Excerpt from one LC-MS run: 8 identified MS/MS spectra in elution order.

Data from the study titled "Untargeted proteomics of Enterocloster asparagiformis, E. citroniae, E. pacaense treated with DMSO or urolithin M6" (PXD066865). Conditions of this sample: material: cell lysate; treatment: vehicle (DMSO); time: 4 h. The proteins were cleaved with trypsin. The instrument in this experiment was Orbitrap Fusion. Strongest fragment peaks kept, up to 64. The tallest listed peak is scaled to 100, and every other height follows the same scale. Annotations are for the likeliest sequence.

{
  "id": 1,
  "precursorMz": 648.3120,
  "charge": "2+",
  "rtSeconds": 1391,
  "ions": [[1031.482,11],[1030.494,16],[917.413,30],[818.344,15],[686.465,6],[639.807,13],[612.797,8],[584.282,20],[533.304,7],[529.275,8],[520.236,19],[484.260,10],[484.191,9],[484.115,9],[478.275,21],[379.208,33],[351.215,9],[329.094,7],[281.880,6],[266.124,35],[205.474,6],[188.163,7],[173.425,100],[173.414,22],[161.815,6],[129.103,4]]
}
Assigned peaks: 529.28 -> y5, 818.34 -> y7 +QC[+58.0055], 917.41 -> y8 +V, 1030.49 -> y9 +L, 584.28 -> y10^2+ +H, 612.80 -> y11^2+ +G, 266.12 -> b3 +AGH, 379.21 -> b4 +L, 478.28 -> b5 +V, 129.10 -> y1-H2O, 351.22 -> a4
Rank 1: AGHLVQC[+58.0055]SSHAK
Est. probability: 90%

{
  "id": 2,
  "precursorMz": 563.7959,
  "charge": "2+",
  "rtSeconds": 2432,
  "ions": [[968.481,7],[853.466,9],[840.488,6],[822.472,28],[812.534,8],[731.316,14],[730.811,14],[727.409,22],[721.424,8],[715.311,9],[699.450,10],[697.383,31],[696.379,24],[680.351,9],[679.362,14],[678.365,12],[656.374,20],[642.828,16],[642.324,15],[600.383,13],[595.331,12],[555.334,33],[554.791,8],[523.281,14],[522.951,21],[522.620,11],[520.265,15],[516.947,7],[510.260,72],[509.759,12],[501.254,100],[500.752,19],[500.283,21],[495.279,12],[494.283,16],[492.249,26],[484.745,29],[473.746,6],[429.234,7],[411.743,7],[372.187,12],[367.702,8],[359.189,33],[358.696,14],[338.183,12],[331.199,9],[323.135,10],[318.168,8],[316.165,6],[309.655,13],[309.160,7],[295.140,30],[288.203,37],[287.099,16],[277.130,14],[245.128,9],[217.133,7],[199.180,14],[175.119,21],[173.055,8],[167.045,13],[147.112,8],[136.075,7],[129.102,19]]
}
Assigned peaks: 147.11 -> y1 +K, 555.33 -> y5, 656.37 -> y6 +T, 727.41 -> y7 +A, 840.49 -> y8 +L, 287.10 -> b4, 129.10 -> y1-H2O, 822.47 -> y8-H2O, 411.74 -> y8-H2O^2+, 554.79 -> precursor-H2O^2+
Rank 1: GGGDLATGTIHK
Est. probability: 90%
Formula: C47H79N15O17 | Mass error: -0.5 ppm | Residues the ladder does not order: G1-D4, G8-H11

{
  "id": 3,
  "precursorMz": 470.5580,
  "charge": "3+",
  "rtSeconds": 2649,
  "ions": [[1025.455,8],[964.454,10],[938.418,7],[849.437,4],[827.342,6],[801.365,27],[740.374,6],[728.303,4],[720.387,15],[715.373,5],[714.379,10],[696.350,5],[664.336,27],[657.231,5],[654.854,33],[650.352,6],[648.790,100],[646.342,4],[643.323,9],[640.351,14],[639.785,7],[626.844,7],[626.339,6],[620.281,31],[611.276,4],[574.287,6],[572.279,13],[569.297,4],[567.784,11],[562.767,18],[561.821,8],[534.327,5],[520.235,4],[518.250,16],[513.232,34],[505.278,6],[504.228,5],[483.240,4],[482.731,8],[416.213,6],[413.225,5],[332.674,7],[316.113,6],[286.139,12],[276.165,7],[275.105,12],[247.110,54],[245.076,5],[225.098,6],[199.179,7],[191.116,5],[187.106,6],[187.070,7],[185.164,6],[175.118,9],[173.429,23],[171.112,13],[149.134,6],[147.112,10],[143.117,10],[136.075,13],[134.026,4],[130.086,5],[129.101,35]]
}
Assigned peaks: 175.12 -> y1 +R, 276.17 -> y2 +T, 413.23 -> y3 +H, 640.35 -> y6 +GIG, 801.37 -> y7 +C[+58.0055], 938.42 -> y8 +H, 1025.46 -> y9 +S, 513.23 -> y9^2+, 562.77 -> y10^2+ +V, 620.28 -> y11^2+ +D, 648.79 -> y12^2+ +G, 171.11 -> b2 +LG, 286.14 -> b3 +D, 827.34 -> b8, 504.23 -> y9-H2O^2+, 611.28 -> y11-H2O^2+, 639.79 -> y12-H2O^2+, 143.12 -> a2, 187.11 -> int. VS, 225.10 -> int. SH
Rank 1: LGDVSHC[+58.0055]GIGHTR
Est. probability: 90%

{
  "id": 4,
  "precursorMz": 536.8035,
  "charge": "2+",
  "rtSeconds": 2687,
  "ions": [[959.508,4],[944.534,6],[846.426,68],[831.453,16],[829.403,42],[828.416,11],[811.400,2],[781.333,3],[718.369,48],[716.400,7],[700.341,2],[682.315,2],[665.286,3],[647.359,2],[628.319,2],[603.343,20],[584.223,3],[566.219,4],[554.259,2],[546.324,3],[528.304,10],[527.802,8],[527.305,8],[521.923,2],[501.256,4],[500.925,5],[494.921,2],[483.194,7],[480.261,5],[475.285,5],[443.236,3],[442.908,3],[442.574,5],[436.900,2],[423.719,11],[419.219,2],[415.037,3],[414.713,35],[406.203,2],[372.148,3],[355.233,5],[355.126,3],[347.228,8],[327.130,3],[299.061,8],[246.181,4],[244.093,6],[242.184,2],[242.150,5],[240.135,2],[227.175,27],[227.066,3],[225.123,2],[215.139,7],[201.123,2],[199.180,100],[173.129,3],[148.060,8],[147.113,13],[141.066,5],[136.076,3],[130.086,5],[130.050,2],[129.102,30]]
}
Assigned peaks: 147.11 -> y1 +K, 246.18 -> y2 +V, 347.23 -> y3 +T, 475.29 -> y4 +Q, 546.32 -> y5 +A, 603.34 -> y6 +G, 718.37 -> y7 +D, 846.43 -> y8 +Q, 423.72 -> y8^2+, 959.51 -> y9 +I, 480.26 -> y9^2+, 227.18 -> b2 +LI, 355.23 -> b3 +Q, 129.10 -> y1-H2O, 130.09 -> y1-NH3, 828.42 -> y8-H2O, 829.40 -> y8-NH3, 414.71 -> y8-H2O^2+, 199.18 -> a2, 527.80 -> precursor-H2O^2+, 173.13 -> int. TV-CO, 201.12 -> int. TV, 242.15 -> int. IQ, 244.09 -> int. QD, 372.15 -> int. QDGA, 528.30 -> precursor-H2O^2+ 13C
Rank 1: LIQDGAQTVK
Est. probability: 99%
Formula: C46H81N13O16 | Mass error: +0.0 ppm | Residues the ladder does not order: none

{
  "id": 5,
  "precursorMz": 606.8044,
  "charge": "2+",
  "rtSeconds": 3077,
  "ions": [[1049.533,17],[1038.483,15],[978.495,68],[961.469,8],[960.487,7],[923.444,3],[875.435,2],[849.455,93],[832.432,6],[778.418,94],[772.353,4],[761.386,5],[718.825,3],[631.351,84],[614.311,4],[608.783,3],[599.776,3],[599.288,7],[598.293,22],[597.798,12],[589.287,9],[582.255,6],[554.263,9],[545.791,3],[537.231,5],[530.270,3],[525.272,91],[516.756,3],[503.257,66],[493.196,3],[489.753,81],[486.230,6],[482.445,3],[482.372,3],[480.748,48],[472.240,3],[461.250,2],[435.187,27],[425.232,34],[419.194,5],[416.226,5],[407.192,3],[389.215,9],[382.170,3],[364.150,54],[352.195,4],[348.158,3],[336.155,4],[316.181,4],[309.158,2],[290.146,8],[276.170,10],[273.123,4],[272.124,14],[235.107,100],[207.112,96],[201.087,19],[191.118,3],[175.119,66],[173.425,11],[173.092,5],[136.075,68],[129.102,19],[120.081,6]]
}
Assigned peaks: 175.12 -> y1 +R, 290.15 -> y2 +D, 389.22 -> y3 +V, 503.26 -> y4 +N, 631.35 -> y5 +K, 316.18 -> y5^2+, 778.42 -> y6 +F, 849.46 -> y7 +A, 425.23 -> y7^2+, 978.50 -> y8 +E, 489.75 -> y8^2+, 1049.53 -> y9 +A, 525.27 -> y9^2+, 235.11 -> b2 +YA, 364.15 -> b3 +E, 435.19 -> b4 +A, 582.26 -> b5 +F, 1038.48 -> b9, 486.23 -> y4-NH3, 761.39 -> y6-NH3, 832.43 -> y7-NH3, 416.23 -> y7-H2O^2+, 960.49 -> y8-H2O, 961.47 -> y8-NH3, 480.75 -> y8-H2O^2+, 516.76 -> y9-NH3^2+, 207.11 -> a2, 336.16 -> a3, 407.19 -> a4, 554.26 -> a5, 597.80 -> precursor-H2O^2+, 598.29 -> precursor-NH3^2+, 173.09 -> int. AE-CO, 201.09 -> int. AE, 272.12 -> int. AEA, 276.17 -> int. FK, 419.19 -> int. AEAF, 461.25 -> int. AFKN, 120.08 -> imm. F, 136.08 -> imm. Y
Rank 1: YAEAFKNVDR
Est. probability: 99%
Formula: C54H81N15O17 | Mass error: +0.6 ppm | Residues the ladder does not order: none

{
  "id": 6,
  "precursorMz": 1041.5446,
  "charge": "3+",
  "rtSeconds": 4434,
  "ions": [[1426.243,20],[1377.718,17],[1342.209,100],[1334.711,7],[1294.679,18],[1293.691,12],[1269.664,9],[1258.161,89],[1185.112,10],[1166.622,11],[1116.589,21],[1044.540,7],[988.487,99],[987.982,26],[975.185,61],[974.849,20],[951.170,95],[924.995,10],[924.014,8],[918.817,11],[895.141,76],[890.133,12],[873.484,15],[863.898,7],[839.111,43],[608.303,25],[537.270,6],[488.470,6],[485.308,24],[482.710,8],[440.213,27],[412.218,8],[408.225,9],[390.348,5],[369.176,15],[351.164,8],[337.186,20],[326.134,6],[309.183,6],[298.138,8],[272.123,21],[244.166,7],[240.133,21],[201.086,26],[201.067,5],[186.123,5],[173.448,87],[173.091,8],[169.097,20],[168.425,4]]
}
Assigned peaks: 485.31 -> y5, 873.48 -> y16^2+, 924.01 -> y17^2+ +T, 1116.59 -> y20^2+ +QQE, 1258.16 -> y23^2+ +PSV, 1293.69 -> y24^2+ +A, 1342.21 -> y25^2+ +P, 1377.72 -> y26^2+ +A, 1426.24 -> y27^2+ +P, 951.17 -> y27^3+, 974.85 -> y28^3+ +A, 201.09 -> b2 +AE, 272.12 -> b3 +A, 369.18 -> b4 +P, 440.21 -> b5 +A, 537.27 -> b6 +P, 608.30 -> b7 +A, 351.16 -> b4-H2O, 173.09 -> a2, 412.22 -> a5, 240.13 -> int. APA, 298.14 -> int. EAP, 337.19 -> int. APAP, 975.19 -> y28^3+ 13C
Rank 1: AEAPAPAPSVQQETPRPQVQAQEVQPAAVK
Est. probability: 90%
Formula: C135H220N40O45 | Mass error: -1.2 ppm | Residues the ladder does not order: A1-E2, P8-V10, Q11-E13, P15-Q25, P26-K30

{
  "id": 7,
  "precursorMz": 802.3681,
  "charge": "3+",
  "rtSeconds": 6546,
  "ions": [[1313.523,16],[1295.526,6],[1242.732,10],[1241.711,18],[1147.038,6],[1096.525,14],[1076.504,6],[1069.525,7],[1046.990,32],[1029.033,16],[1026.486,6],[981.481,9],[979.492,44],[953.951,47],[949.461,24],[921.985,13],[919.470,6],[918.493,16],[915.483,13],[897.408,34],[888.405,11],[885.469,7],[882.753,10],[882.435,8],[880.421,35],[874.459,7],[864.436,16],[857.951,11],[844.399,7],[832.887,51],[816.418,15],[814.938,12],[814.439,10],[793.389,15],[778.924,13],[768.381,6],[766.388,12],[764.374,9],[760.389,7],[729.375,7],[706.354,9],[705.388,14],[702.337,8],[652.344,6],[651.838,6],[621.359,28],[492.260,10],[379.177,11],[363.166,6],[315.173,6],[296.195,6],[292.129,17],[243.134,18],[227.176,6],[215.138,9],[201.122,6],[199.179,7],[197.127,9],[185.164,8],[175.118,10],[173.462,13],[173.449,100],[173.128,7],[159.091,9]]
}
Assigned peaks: 175.12 -> y1 +R, 379.18 -> y3 +GM(+15.99), 492.26 -> y4 +I, 706.35 -> y6 +DV, 793.39 -> y7 +S, 880.42 -> y8 +S, 979.49 -> y9 +V, 1313.52 -> b13, 816.42 -> y8-CH4SO, 1295.53 -> b13-H2O
Rank 1: AAASESFGYNEDAIVSSDVIGM(+15.99)R
Est. probability: 90%
Formula: C101H157N27O39S | Mass error: -1.2 ppm | Residues the ladder does not order: A1-A13, D18-V19, G21-M22

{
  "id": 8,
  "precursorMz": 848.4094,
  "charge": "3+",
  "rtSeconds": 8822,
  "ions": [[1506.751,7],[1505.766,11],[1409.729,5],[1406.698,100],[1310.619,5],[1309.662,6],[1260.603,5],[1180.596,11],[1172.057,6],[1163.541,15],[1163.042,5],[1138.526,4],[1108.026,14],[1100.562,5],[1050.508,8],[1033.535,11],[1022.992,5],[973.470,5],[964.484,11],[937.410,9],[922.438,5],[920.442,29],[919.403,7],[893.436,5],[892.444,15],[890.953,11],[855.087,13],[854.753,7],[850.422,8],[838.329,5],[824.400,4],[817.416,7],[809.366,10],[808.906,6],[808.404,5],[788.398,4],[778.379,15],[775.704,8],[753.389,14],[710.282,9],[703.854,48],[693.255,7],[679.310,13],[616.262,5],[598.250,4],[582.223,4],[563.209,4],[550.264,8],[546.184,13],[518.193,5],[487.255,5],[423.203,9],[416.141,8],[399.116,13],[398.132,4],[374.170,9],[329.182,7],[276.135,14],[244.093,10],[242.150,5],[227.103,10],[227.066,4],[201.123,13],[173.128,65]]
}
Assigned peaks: 550.26 -> y4, 679.31 -> y5 +E, 778.38 -> y6 +V, 920.44 -> y8 +AA, 1033.54 -> y9 +L, 1180.60 -> y10 +F, 1309.66 -> y11 +E, 1406.70 -> y12 +P, 703.85 -> y12^2+, 1505.77 -> y13 +V, 753.39 -> y13^2+, 817.42 -> y14^2+ +Q, 890.95 -> y15^2+ +F, 964.48 -> y16^2+ +F, 1050.51 -> y18^2+ +GD, 1108.03 -> y19^2+ +D, 1172.06 -> y20^2+ +Q, 201.12 -> b2 +SI, 329.18 -> b3 +Q, 616.26 -> b6 +DGD, 808.40 -> y14-H2O^2+, 808.91 -> y14-NH3^2+, 1163.04 -> y20-H2O^2+, 1163.54 -> y20-NH3^2+, 598.25 -> b6-H2O, 173.13 -> a2, 227.10 -> int. PE, 242.15 -> int. IQ, 244.09 -> int. QD, 276.14 -> int. FQ, 374.17 -> int. PEF, 416.14 -> int. QDGD, 423.20 -> int. FFQ, 487.26 -> int. PEFL
Rank 1: SIQDGDFFQVPEFLAAVENC[+58.0055]KK
Est. probability: 90%